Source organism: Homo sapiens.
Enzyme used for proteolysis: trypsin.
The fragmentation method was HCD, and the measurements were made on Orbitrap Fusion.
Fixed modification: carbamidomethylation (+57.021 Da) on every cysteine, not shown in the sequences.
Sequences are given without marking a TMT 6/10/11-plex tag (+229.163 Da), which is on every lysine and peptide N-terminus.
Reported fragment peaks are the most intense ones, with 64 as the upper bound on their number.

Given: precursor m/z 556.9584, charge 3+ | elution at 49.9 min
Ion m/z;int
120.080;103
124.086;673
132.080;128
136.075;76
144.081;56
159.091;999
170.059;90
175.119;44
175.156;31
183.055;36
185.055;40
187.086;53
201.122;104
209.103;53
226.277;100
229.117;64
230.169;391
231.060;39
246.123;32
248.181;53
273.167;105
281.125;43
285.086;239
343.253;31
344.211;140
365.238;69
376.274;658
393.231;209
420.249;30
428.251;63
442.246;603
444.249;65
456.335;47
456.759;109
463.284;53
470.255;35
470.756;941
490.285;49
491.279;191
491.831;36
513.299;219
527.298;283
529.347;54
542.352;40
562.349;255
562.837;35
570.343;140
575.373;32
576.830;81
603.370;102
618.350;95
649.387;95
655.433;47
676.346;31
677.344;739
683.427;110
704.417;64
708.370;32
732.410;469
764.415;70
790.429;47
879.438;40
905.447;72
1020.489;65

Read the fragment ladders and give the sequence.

The precursor appears at m/z 556.9584 with charge 3+; its neutral mass is 1667.853 Da.

Start at 19.018 (water plus a proton) and follow the y series from the C-terminus:
y1 376.274: +357.256 = K(+229.16)
y2 562.349: +186.075 = W
y3 649.387: +87.038 = S
y4 764.415: +115.028 = D
y5 879.438: +115.023 = D
Step from the last y ion to MH+: 789.42 = a gap, not read here

b series, read from the N-terminus, beginning at a proton (1.007):
b1 344.211: +343.204 = N with the terminal +229.16
b2 491.279: +147.068 = F
b ion 677.344: +186.065 = perhaps W, or A + D, or E + G (order unknown)
b ion 790.429: +113.085 = L/I
b ion 905.447: +115.018 = D
b ion 1020.489: +115.042 = D
From the final b ion to the whole peptide (MH+ minus water): 630.36 = a gap, not read here

Partial sequence: NF(186.065 Da)LDDSWK. L stands for leucine or isoleucine, which have the same mass.

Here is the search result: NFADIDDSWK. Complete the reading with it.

The gap of 186.065 is AD, calculated 186.064.
Total: 1667.856 Da calculated, 1667.853 Da from the precursor.

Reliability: high
Peak assignments:
imm F	120.080
imm W	159.091
tag ion	230.169
y2-NH3++	273.167
b1	344.211
y1	376.274
a2	463.284
b2	491.279
y2	562.349
y3	649.387
b4	677.344
y4	764.415
b5	790.429
y5	879.438
b6	905.447
b7	1020.489